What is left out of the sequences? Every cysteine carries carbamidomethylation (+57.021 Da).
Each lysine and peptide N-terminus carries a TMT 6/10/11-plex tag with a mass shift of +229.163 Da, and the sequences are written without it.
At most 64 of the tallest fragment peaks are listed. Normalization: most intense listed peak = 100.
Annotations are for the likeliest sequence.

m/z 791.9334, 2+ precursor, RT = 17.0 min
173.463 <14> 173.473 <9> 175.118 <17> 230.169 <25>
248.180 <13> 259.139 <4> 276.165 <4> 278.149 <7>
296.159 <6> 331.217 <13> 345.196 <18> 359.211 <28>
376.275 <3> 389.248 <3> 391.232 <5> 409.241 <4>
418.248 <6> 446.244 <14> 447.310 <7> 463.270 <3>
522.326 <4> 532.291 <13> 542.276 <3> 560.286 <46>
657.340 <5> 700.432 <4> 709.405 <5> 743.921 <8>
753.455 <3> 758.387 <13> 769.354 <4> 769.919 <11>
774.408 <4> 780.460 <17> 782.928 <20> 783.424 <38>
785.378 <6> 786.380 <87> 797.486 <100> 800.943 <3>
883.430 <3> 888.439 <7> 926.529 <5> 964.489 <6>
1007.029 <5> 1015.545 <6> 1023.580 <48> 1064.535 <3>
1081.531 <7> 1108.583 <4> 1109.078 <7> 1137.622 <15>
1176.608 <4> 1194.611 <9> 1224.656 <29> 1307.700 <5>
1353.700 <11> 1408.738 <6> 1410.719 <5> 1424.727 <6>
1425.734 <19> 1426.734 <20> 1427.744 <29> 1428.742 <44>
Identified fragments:
175.118 y1 +R
276.165 y2 +T
389.248 y3 +I
700.432 y6 +PTL
797.486 y7 +P
926.529 y8 +E
1023.580 y9 +P
1137.622 y10 +N
1224.656 y11 +S
359.211 b1 +E
446.244 b2 +S
560.286 b3 +N
657.340 b4 +P
786.380 b5 +E
883.430 b6 +P
1081.531 b8 +PT
1194.611 b9 +L
1307.700 b10 +I
1408.738 b11 +T
259.139 y2-NH3
780.460 y7-NH3
542.276 b3-H2O
769.354 b5-NH3
1176.608 b9-H2O
331.217 a1
418.248 a2
532.291 a3
758.387 a5
782.928 precursor-H2O++
783.424 precursor-NH3++
278.149 internal-PPT-H2O
296.159 internal-PPT
409.241 internal-PPTL
522.326 internal-PPTLI
230.169 tag ion
Match: ESNPEPPTLITR 0.99
Monoisotopic mass: 1581.8565 Da | Error: -2.7 ppm | Matched intensity: 68% | Bonds covered: 10 of 11 | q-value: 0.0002 | From protein: ATP-dependent RNA helicase (CTHT_0033080, G0S5I5) | Species: Chaetomium thermophilum

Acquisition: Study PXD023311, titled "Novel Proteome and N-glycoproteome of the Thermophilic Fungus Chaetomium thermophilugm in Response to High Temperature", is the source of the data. Sample from Thermochaetoides thermophila. Sample details: strain: CGMCC 3.17990; material: mycelium; medium: CCM medium; time: 3 days growth; temperature: 30, 50 and 55 °C mixed in one TMT set; fraction: 9. Protease for the digest: trypsin. Spectra were acquired by HCD fragmentation; the instrument was Q Exactive Plus.